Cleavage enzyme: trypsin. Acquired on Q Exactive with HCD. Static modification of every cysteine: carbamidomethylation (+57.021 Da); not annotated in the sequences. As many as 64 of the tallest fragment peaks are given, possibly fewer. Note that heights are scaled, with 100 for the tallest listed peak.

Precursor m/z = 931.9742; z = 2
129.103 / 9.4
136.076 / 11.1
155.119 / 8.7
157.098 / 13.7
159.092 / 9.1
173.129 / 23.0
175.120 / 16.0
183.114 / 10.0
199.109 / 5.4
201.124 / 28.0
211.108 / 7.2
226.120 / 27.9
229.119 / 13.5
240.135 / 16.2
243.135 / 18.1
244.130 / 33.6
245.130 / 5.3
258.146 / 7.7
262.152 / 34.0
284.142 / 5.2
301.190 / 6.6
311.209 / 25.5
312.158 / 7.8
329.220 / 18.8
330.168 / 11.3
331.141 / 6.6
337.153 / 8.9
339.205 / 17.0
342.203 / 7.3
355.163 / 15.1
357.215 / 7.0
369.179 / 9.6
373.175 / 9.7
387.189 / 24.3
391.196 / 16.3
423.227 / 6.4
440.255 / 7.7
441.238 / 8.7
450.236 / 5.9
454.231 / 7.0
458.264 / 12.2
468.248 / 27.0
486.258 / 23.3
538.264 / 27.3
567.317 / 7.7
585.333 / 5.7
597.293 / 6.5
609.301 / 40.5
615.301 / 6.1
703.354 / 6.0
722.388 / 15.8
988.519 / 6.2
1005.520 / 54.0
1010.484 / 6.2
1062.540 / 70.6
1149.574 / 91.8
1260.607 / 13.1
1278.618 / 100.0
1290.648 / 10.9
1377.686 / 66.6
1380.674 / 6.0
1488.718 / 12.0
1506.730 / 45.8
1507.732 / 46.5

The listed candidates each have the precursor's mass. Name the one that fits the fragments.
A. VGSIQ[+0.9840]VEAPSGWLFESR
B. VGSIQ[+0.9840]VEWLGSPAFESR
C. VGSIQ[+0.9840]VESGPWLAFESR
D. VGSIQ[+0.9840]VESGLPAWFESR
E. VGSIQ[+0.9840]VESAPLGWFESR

Answer: C, VGSIQ[+0.9840]VESGPWLAFESR.

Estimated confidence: firm, 99%
Explained peaks:
129.10 → a2
157.10 → b2
159.09 → Imm-W
173.13 → internal SI-CO
175.12 → y1
183.11 → internal SI-H2O
201.12 → internal SI
226.12 → b3-H2O
229.12 → internal Q[+0.9840]V
240.14 → internal GSI-H2O
243.14 → internal IQ[+0.9840]
244.13 → b3
258.15 → internal GSI
262.15 → y2
284.14 → internal PW
312.16 → internal SIQ[+0.9840]-H2O
329.22 → a4
330.17 → internal SIQ[+0.9840]
339.21 → b4-H2O
342.20 → internal IQ[+0.9840]V
357.22 → b4
373.18 → internal VESG
387.19 → internal GSIQ[+0.9840]
391.20 → y3
458.26 → a5
468.25 → b5-H2O
486.26 → b5
538.26 → y4
567.32 → b6-H2O
585.33 → b6
609.30 → y5
722.39 → y6
1005.52 → y8
1062.54 → y9
1149.57 → y10
1260.61 → y11-H2O
1278.62 → y11
1377.69 → y12
1488.72 → y13-H2O
1506.73 → y13
1507.73 → y13 isotope